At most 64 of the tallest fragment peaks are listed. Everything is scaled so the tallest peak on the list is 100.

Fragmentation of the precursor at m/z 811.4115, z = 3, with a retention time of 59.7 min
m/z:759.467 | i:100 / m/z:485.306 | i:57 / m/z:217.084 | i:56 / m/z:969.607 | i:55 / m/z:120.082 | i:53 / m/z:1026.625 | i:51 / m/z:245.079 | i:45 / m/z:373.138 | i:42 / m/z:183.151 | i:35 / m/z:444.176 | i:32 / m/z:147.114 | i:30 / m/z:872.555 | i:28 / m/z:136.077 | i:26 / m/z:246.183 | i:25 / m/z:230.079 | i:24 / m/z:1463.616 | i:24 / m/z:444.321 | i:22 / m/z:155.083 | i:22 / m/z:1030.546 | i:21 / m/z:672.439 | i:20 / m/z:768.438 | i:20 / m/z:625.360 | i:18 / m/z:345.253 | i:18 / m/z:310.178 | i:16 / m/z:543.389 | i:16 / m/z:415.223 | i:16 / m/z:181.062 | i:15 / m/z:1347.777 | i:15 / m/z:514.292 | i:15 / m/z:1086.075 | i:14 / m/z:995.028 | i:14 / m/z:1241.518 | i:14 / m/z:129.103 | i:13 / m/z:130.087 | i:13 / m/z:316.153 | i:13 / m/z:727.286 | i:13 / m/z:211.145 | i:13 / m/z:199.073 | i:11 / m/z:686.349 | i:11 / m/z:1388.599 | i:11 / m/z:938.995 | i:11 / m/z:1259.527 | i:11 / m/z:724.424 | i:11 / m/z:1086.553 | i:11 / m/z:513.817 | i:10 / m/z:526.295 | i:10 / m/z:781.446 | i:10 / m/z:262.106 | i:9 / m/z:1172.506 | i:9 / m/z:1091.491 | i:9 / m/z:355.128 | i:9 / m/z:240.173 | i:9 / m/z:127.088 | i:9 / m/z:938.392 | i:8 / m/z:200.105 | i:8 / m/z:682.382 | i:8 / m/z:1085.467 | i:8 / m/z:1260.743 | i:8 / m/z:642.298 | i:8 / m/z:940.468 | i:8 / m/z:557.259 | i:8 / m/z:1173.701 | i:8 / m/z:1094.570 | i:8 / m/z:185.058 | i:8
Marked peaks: 147.114 [y(1) +K], 246.183 [y(2) +V], 345.253 [y(3) +V], 444.321 [y(4) +V], 543.389 [y(5) +V], 672.439 [y(6) +E], 759.467 [y(7) +S], 872.555 [y(8) +I], 969.607 [y(9) +P], 485.306 [y(9) 2+], 1026.625 [y(10) +G], 513.817 [y(10) 2+], 1173.701 [y(11) +F], 1260.743 [y(12) +S], 1347.777 [y(13) +S], 995.028 [y(18) 2+], 1030.546 [y(19) 2+ +A], 1094.570 [y(20) 2+ +Q], 245.079 [b(2) +DE], 373.138 [b(3) +Q], 444.176 [b(4) +A], 557.259 [b(5) +L], 938.392 [b(8) +EDH], 1085.467 [b(9) +F], 1172.506 [b(10) +S], 1259.527 [b(11) +S], 1463.616 [b(13) +FG], 129.103 [y(1)-H2O], 130.087 [y(1)-NH3], 1086.075 [y(20)-NH3 2+], 355.128 [b(3)-H2O], 1241.518 [b(11)-H2O], 1388.599 [b(12)-H2O], 217.084 [a(2)], 127.088 [int GP-CO], 155.083 [int GP], 183.151 [int PI-CO], 200.105 [int QA], 211.145 [int PI], 316.153 [int SEV], 415.223 [int SEVV], 526.295 [int PISEV], 625.360 [int PISEVV], 120.082 [Imm-F]
ID: DEQALEDHFSSFGPISEVVVVK
Certainty: 0.99
Alternative assignments: none
Mods: none
Elemental formula: C109H166N26O37
Matched intensity: 80%
Source protein: RNA-binding protein 3 (RBM3, P98179)
Observed mass: 2431.213 Da
Order not shown by the fragments: D1-E2, E6-H8

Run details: The analysed material came from Homo sapiens. The spectra were recorded with HCD fragmentation.